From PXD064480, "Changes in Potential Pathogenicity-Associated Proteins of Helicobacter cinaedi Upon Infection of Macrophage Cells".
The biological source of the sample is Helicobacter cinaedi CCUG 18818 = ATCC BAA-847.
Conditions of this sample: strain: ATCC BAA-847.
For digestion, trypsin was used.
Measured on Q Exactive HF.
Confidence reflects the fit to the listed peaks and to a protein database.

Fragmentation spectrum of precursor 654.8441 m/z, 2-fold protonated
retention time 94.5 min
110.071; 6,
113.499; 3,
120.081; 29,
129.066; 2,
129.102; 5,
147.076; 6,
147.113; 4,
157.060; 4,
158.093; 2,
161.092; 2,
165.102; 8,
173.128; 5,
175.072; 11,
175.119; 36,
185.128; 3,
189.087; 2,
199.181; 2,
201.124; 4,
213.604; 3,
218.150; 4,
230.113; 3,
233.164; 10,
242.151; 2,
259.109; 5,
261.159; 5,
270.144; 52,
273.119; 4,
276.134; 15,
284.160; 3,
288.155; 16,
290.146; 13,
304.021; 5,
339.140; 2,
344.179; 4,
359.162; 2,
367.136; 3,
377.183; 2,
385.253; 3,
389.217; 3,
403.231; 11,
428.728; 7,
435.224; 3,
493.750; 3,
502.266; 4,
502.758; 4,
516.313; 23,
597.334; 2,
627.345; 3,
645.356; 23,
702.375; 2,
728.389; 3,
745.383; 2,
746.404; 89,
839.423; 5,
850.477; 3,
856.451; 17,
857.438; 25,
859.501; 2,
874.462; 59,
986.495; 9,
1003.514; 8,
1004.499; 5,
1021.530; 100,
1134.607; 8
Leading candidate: SSIFQTELIDR
Confidence in the match: very strong
Mods: none; Formula: C57H93N15O20; Theoretical neutral mass: 1307.6721 Da; Share of listed intensity explained: 86%; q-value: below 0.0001; Neutral mass: 1307.674 Da
Fragment ions: 120.081 [F immonium], 147.076 [a2], 157.060 [b2-H2O], 158.093 [y1-NH3], 173.128 [internal SI-CO], 175.072 [b2], 175.119 [y1], 201.124 [internal SI], 230.113 [internal QT], 233.164 [internal IF-CO], 261.159 [internal IF], 270.144 [b3-H2O], 273.119 [y2-NH3], 276.134 [internal FQ], 288.155 [b3], 290.146 [y2], 344.179 [internal TEL], 377.183 [internal FQT], 389.217 [internal IFQ], 403.231 [y3], 428.728 [y7-H2O++], 435.224 [b4], 502.266 [y8-H2O++], 502.758 [y8-NH3++], 516.313 [y4], 627.345 [y5-H2O], 645.356 [y5], 728.389 [y6-H2O], 746.404 [y6], 856.451 [y7-H2O], 857.438 [y7-NH3], 874.462 [y7], 1003.514 [y8-H2O], 1004.499 [y8-NH3], 1021.530 [y8], 1134.607 [y9]